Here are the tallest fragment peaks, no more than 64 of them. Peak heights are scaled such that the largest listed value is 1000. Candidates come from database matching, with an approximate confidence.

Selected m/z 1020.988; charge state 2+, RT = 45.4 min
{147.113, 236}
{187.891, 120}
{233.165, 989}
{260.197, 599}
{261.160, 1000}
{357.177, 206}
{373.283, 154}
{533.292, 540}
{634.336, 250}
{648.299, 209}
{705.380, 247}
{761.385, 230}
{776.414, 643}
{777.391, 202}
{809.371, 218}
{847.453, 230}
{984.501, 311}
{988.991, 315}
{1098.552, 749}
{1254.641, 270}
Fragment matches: [(261.160, "b2"), (233.165, "a2"), (1098.552, "y11"), (776.414, "y8"), (260.197, "y2"), (533.292, "y5"), (988.991, "p-CH4SO++"), (984.501, "y10"), (1254.641, "y13"), (634.336, "y6"), (705.380, "y7"), (147.113, "y1"), (847.453, "y9")]
What it could be: {"FLYSM[Oxidation]EGVNHAAATSGEIK": "99%"}
PTMs: oxidation on M5
Monoisotopic mass: 2039.9622 Da
Bonds covered: 11 of 18
Source protein: Ribulose bisphosphate carboxylase large chain (rbcL, G9FID8)
Residues: 222-240
Taxon: Phaeocystis antarctica
Stretches of unproven order: F1-L2, Y3-E6, G7-V8, S15-E17

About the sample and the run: Organism: Phaeocystis antarctica. Tryptic digests of culture proteins; trap and C18 reverse-phase nano-LC (140 min gradient) on a Q Exactive Orbitrap, data-dependent top-10 MS2, label-free. Cleavage enzyme: trypsin. Measured on Q Exactive.